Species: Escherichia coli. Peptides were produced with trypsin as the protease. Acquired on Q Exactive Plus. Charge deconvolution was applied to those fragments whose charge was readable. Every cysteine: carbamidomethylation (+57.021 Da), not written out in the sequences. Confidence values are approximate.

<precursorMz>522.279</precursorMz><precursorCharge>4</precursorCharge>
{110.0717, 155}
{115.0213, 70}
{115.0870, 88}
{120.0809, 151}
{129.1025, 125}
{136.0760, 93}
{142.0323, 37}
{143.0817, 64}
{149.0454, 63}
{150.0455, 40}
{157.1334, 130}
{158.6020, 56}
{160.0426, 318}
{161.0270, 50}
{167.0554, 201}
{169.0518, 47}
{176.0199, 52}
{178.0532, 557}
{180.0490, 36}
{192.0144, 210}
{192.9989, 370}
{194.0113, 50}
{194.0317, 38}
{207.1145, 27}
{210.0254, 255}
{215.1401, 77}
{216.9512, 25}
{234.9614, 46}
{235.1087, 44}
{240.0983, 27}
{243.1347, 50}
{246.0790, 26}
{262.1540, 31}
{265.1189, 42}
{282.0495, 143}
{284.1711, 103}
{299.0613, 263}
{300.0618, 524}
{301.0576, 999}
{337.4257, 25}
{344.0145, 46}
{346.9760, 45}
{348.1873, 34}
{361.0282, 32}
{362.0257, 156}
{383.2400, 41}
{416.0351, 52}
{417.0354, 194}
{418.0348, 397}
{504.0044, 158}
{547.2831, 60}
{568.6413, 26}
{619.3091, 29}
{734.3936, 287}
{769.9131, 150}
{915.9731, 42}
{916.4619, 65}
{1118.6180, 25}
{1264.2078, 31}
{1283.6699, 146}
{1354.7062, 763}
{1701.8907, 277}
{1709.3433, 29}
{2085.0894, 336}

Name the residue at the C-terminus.
Lysine (K)

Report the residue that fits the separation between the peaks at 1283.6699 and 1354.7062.
Here the gap is 71.0363, a match for alanine (A) with its residue mass of 71.0371.

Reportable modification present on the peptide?
Nope.

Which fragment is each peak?
284.1711 -> y2, 383.2400 -> y3, 1283.6699 -> y11, 1354.7062 -> y12, 734.3936 -> y13^2, 769.9131 -> y14^2, 1701.8907 -> y15, 915.9731 -> y16^2, 143.0817 -> b2, 619.3091 -> b6, 129.1025 -> y1-H2O, 115.0870 -> a2, 110.0717 -> immonium H, 136.0760 -> immonium Y

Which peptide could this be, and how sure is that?
AAIEYAIANDRDSVTLVHK
How sure: firm
Could also be: none

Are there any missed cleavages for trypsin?
1, C-terminal to R11.

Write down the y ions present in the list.
y2, y3, y11, y12, y13, y14, y15 and y16.

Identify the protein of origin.
Isocitrate dehydrogenase [NADP] (icd, P08200), residues 212 to 230.